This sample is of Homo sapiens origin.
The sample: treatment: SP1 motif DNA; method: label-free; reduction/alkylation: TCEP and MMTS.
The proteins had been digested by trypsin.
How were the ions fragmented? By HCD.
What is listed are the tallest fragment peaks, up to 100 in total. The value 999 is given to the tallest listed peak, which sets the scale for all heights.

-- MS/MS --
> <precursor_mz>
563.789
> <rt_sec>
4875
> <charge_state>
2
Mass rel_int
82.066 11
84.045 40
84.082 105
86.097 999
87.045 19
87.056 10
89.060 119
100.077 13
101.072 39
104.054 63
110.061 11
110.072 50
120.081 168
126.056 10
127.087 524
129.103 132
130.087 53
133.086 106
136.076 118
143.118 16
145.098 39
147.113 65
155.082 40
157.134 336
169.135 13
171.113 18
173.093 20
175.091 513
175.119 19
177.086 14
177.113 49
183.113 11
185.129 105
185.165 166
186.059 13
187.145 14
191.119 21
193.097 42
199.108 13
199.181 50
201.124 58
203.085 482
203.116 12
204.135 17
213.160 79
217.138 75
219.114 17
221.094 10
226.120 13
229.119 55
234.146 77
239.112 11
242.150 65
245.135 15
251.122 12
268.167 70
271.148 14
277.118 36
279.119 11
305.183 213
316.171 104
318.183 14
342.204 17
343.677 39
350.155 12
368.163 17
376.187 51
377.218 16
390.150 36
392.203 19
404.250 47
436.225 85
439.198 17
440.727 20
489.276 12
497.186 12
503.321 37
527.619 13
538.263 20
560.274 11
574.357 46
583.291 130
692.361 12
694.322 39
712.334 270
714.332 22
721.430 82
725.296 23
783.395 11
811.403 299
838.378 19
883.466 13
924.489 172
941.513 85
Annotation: 84.045 is immonium E-H2O, 84.082 is immonium K-NH3, 86.097 is immonium L/I, 104.054 is immonium M, 120.081 is immonium F, 129.103 is y1-H2O, 130.087 is y1-NH3, 147.113 is y1, 175.091 is a2, 185.165 is internal IV-CO, 201.124 is internal VE-CO, 203.085 is b2, 213.160 is internal IV, 229.119 is internal VE, 234.146 is y2, 251.122 is internal FM-CO, 277.118 is internal EF, 279.119 is internal FM, 305.183 is y3, 316.171 is b3, 342.204 is internal IVE, 350.155 is internal FMA, 376.187 is internal VEF, 436.225 is y4, 583.291 is y5, 694.322 is y6-H2O, 712.334 is y6, 811.403 is y7, 924.489 is y8
Hits:
- AMIVEFMASK	99%
Monoisotopic mass: 1125.5562 Da
Explained intensity: 61%
Protein match: DNA-binding protein SMUBP-2 (IGHMBP2, P38935)
Organism: Homo sapiens
Measured neutral mass: 1125.563 Da
Stretches of unproven order: A1-M2